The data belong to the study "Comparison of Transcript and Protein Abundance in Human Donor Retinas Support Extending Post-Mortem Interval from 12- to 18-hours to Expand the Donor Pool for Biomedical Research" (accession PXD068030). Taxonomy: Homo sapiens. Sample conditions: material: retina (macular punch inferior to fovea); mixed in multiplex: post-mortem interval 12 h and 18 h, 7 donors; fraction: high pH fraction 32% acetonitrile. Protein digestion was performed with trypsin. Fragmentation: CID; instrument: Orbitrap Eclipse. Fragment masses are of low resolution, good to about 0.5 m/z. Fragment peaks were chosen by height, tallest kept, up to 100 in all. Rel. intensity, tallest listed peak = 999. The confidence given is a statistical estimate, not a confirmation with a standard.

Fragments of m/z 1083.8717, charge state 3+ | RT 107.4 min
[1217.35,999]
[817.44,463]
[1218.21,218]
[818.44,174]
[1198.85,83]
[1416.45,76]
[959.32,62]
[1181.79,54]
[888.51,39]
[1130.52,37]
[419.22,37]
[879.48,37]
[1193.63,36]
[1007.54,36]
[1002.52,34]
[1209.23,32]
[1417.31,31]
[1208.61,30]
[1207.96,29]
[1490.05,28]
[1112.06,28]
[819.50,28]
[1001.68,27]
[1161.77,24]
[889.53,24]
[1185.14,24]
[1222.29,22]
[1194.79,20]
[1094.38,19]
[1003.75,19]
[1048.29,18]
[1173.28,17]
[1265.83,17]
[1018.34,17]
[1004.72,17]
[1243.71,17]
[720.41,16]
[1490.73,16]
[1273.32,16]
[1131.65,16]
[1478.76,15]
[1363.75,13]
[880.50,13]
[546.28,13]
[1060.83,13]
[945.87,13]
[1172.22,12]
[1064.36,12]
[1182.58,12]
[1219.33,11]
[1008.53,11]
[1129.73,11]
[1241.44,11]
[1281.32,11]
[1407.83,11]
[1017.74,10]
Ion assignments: y3 +FPR (419.22), y7 (817.44), y8 +A (888.51), y9 +N (1002.52), y10 +Q (1130.52), b5 (879.48), b6 +Q (1007.54), b7 +W (1193.63), b17²⁺ (1181.79), b18²⁺ +A (1217.35), b22²⁺ (1416.45), y7+i (818.44), b5+i (880.50), y8+i (889.53), b6+i (1008.53), y10+i (1131.65), b7+i (1194.79)
Rank 1: [+304.2071]-M[+15.9949]QSLVQWGLDSYDYLQNAPPGFFPR
Probability correct: 0.99
Modified residues: a TMTpro tag on the N-terminus and oxidation on M1; Monoisotopic mass: 3248.5926 Da; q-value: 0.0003; Protein: MICOS complex subunit MIC26 (APOO, Q9BUR5); Residues: 89-113; Organism: Homo sapiens; Stretches of unproven order: M1-V5, G8-L15, P19-F22, F23-R25